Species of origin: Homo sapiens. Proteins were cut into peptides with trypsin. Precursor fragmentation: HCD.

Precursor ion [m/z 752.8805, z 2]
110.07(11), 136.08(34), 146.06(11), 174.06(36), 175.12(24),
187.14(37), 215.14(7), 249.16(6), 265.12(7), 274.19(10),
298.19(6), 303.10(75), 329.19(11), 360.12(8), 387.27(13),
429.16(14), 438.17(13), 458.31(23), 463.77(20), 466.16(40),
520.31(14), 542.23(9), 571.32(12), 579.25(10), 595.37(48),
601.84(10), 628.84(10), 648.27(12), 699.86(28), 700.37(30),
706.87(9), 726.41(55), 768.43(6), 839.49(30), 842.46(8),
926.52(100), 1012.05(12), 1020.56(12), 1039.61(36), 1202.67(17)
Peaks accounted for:
mz,ion
110.07,Imm-H
136.08,Imm-Y
146.06,a1
174.06,b1
175.12,y1
274.19,y2
303.10,b2
387.27,y3
438.17,a3
458.31,y4
463.77,y8^2
466.16,b3
520.31,y9^2
579.25,b4
595.37,y5
601.84,y10^2
648.27,b5-H2O
726.41,y6
839.49,y7
926.52,y8
1039.61,y9
1202.67,y10
Proposed peptide: (+42.01)-MEYLSLMHAIVR
Reliability: probable
Runners-up: none
PTMs: acetylation on the N-terminus
Formula: C67H109N17O18S2
Precursor error: -7.5 ppm
Explained intensity: 73%
Protein match: NCK-interacting protein with SH3 domain (NCKIPSD, Q9NZQ3)
Protein's organism: Homo sapiens